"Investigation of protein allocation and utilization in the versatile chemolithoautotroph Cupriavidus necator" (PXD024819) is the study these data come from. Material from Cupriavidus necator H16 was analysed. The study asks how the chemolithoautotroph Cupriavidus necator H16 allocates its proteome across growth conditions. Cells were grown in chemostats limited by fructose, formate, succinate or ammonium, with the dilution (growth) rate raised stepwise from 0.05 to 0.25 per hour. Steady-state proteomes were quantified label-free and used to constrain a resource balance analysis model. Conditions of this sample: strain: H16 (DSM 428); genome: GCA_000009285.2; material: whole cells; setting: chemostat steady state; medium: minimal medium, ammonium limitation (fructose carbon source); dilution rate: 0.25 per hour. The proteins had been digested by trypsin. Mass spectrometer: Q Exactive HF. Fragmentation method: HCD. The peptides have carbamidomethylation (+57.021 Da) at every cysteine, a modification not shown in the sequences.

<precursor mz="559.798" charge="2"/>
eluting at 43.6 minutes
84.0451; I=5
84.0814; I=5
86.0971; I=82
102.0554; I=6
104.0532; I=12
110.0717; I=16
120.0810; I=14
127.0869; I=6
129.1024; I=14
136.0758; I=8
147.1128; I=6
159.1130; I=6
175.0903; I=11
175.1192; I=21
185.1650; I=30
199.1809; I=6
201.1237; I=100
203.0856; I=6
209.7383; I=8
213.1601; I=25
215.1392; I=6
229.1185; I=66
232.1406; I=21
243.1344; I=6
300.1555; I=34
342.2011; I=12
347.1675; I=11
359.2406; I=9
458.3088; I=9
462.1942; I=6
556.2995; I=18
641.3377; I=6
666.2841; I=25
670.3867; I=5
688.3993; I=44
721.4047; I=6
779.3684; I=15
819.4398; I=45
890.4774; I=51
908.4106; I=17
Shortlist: {"DLAMETVAIR": 0.99}
Share of listed intensity explained: 63%; Bonds covered: 6 of 9; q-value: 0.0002; Species: Cupriavidus necator; Order not fixed by the main ion series: D1-L2, E5-T6, A8-I9
Fragment matches: [(175.1192, "y1"), (359.2406, "y3"), (458.3088, "y4"), (688.3993, "y6"), (819.4398, "y7"), (890.4774, "y8"), (229.1185, "b2"), (300.1555, "b3"), (670.3867, "y6-H2O"), (201.1237, "a2"), (175.0903, "int. AM-CO"), (203.0856, "int. AM"), (84.0451, "Imm-E-H2O"), (86.0971, "Imm-L/I"), (102.0554, "Imm-E"), (104.0532, "Imm-M")]